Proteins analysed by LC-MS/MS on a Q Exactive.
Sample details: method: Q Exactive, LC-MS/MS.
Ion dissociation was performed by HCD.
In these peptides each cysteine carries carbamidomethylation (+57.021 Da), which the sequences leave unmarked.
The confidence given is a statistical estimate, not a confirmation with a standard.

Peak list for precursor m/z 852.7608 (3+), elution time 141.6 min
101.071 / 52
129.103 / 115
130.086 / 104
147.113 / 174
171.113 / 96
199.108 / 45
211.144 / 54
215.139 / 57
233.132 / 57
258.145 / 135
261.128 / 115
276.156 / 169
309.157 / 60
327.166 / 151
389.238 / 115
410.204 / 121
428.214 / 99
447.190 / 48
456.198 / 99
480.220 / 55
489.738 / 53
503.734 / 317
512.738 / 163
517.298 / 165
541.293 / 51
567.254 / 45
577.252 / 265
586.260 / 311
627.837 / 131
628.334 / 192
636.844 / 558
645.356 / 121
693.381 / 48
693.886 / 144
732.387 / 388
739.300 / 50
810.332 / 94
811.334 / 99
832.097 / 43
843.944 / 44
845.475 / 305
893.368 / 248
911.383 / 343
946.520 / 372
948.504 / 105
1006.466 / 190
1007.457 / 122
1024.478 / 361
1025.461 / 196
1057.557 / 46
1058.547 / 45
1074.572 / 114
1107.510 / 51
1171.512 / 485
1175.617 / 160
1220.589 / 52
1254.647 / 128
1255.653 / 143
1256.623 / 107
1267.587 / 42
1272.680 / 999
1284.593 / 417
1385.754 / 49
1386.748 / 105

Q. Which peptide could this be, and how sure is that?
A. DAGVHSGDATLM[Oxidation]LPTQTISQGAIEK (0.99)

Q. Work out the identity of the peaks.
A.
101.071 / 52 imm. Q
129.103 / 115 y1-H2O
130.086 / 104 y1-NH3
147.113 / 174 y1
171.113 / 96 internal-PT-CO
199.108 / 45 internal-PT
211.144 / 54 internal-LP
215.139 / 57 internal-TL
233.132 / 57 internal-LM[Oxidation]-CO
258.145 / 135 y2-H2O
261.128 / 115 internal-LM[Oxidation]
276.156 / 169 y2
309.157 / 60 internal-PTQ-H2O
327.166 / 151 internal-PTQ
389.238 / 115 y3
410.204 / 121 n/a
428.214 / 99 internal-PTQT
447.190 / 48 b10-H2O++
456.198 / 99 b10++
480.220 / 55 b5
489.738 / 53 n/a
503.734 / 317 b11-H2O++
512.738 / 163 b11++
517.298 / 165 y5
541.293 / 51 n/a
567.254 / 45 b6
577.252 / 265 b12-H2O++
586.260 / 311 b12++
627.837 / 131 y12-H2O++
628.334 / 192 y6-NH3
636.844 / 558 y12++
645.356 / 121 y6
693.381 / 48 y13++
693.886 / 144 n/a
732.387 / 388 y7
739.300 / 50 b8
810.332 / 94 b9
811.334 / 99 n/a
832.097 / 43 n/a
843.944 / 44 n/a
845.475 / 305 y8
893.368 / 248 b10-H2O
911.383 / 343 b10
946.520 / 372 y9
948.504 / 105 n/a
1006.466 / 190 b11-H2O
1007.457 / 122 n/a
1024.478 / 361 b11
1025.461 / 196 n/a
1057.557 / 46 y10-NH3
1058.547 / 45 n/a
1074.572 / 114 y10
1107.510 / 51 b12-CH4SO
1171.512 / 485 b12
1175.617 / 160 y11
1220.589 / 52 b13-CH4SO
1254.647 / 128 y12-H2O
1255.653 / 143 y12-NH3
1256.623 / 107 n/a
1267.587 / 42 n/a
1272.680 / 999 y12
1284.593 / 417 b13
1385.754 / 49 y13
1386.748 / 105 n/a

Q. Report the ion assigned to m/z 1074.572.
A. m/z 1074.572 represents y10, namely the last 10 residues (QTISQGAIEK), charge 1+.